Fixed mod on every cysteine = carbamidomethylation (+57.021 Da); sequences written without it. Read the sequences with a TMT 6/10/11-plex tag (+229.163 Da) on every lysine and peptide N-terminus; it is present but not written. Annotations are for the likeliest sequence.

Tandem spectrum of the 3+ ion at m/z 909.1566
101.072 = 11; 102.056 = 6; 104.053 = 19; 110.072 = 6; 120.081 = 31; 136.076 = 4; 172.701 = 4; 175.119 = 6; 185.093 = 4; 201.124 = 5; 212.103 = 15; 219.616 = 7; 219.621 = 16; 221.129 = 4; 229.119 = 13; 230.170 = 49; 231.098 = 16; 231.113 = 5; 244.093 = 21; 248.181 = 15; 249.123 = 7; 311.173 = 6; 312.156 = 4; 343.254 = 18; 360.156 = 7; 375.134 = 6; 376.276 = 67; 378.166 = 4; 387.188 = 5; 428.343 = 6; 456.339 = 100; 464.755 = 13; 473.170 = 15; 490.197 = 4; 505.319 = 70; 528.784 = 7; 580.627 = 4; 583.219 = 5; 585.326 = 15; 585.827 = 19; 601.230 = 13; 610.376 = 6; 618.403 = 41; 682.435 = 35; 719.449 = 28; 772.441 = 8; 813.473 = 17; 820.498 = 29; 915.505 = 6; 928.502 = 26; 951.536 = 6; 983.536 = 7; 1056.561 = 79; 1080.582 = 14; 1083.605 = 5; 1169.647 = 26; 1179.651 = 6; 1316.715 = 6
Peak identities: 101.072 -> imm Q; 102.056 -> imm E; 104.053 -> imm M; 120.081 -> imm F; 201.124 -> internal EV-CO; 221.129 -> internal FT-CO; 229.119 -> internal EV; 230.170 -> tag ion; 231.098 -> internal TE; 231.113 -> internal FT-H2O; 244.093 -> internal DQ; 249.123 -> internal FT; 343.254 -> b1; 360.156 -> internal VEM; 375.134 -> internal MDQ; 376.276 -> y1; 378.166 -> internal FTE; 428.343 -> a2; 456.339 -> b2; 473.170 -> internal PEMD; 505.319 -> y2; 601.230 -> internal PEMDQ; 618.403 -> y3; 682.435 -> b4; 719.449 -> y4; 813.473 -> b5; 820.498 -> y5; 928.502 -> b6; 951.536 -> y6; 1056.561 -> b7; 1080.582 -> y7; 1169.647 -> b8; 1179.651 -> y8; 1316.715 -> b9
Interpretation: LIPEMDQIFTEVEMTTLEK (99%)
Modified residues: only the fixed ones; Formula: C116[13C]8H203N23[15N]2O38S2; Backbone bonds with an ion: 16 of 18; Protein: Hypoxia up-regulated protein 1 (HYOU1, Q9Y4L1); Protein positions: 841-859; Species: Homo sapiens

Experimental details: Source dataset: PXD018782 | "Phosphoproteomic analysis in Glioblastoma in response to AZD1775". Taxonomy: Homo sapiens. Protease used: trypsin. Fragmentation | HCD.